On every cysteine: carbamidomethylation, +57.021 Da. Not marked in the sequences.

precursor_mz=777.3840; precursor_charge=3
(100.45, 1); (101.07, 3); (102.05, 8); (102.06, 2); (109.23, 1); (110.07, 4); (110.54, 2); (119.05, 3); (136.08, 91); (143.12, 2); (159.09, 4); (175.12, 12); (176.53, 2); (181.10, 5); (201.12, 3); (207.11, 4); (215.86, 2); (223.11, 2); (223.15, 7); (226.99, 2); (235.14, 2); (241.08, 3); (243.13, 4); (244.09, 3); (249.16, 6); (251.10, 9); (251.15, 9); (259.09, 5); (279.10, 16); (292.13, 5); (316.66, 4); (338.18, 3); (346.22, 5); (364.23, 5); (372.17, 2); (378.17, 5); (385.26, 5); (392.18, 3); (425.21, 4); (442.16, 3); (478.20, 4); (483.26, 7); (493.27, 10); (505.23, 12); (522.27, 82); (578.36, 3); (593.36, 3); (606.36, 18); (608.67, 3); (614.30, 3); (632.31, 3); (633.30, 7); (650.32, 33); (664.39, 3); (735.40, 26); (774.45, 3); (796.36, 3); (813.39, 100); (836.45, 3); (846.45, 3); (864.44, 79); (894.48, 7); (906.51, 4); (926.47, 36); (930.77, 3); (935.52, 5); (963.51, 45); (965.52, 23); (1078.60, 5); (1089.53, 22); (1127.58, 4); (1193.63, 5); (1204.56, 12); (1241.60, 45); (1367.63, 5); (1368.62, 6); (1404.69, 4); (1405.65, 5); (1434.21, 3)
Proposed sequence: HILELEEVYDYLYQPSYR
Probability correct: 99%
Alternatives: none in contention
Precursor error: +1.5 ppm
Explained intensity: 83%
Bonds covered: 16 of 17
Measured neutral mass: 2329.130 Da
Fragment matches:
imm(Q): 101.07
imm(E): 102.05
imm(H): 110.07
imm(Y): 136.08
y1: 175.12
internal-SY-CO: 223.11
a2: 223.15
internal-EE-H2O: 241.08
internal-LE: 243.13
internal-SY: 251.10
b2: 251.15
internal-EE: 259.09
internal-YD: 279.10
internal-YQ: 292.13
y5-H2O++: 316.66
y2: 338.18
b3-H2O: 346.22
b3: 364.23
internal-ELE: 372.17
internal-VYD: 378.17
y3: 425.21
b4: 493.27
y4-NH3: 505.23
y4: 522.27
b5: 606.36
y5-H2O: 632.31
y5-NH3: 633.30
y5: 650.32
b6: 735.40
y6-NH3: 796.36
y6: 813.39
a7: 836.45
b7: 864.44
y7: 926.47
a8: 935.52
b8: 963.51
y8: 1089.53
y9: 1204.56
b10: 1241.60
y10: 1367.63

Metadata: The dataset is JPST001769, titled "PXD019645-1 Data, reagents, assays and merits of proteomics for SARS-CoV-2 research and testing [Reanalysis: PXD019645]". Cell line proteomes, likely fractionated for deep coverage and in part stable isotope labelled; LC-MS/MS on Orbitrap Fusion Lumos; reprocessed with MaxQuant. Proteolytic enzyme: trypsin. Measurements were performed with Orbitrap Fusion Lumos as the instrument.